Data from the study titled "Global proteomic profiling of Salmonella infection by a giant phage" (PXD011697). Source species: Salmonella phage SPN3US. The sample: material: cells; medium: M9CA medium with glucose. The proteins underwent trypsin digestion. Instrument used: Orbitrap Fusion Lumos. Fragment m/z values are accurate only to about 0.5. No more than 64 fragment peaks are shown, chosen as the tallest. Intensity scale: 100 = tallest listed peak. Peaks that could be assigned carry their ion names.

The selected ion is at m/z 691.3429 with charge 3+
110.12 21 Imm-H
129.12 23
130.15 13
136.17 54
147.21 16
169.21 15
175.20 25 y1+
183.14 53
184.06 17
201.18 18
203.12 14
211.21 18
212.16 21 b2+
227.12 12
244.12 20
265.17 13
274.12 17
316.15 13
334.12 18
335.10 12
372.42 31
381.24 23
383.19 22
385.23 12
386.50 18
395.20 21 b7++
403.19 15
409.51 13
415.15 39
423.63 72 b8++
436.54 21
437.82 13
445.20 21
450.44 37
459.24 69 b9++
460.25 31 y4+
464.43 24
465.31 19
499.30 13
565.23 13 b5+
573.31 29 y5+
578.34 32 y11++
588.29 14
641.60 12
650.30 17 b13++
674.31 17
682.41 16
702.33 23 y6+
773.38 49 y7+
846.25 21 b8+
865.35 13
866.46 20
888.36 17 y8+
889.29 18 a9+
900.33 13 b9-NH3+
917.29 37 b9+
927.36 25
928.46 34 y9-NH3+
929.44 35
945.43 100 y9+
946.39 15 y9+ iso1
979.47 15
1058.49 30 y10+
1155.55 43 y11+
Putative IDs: {"(+26.02)-QGTHDSHGAPLGDAEIALTR": 0.85, "other": 0.15}
Modified residues: an acetaldehyde adduct on the N-terminus | Calculated mass: 2071.0083 Da | Error: -0.7 ppm | Backbone bonds with an ion: 13 of 19 | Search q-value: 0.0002 | Residues the ladder does not order: Q1-G2, T3-D5, S6-H7, A17-T19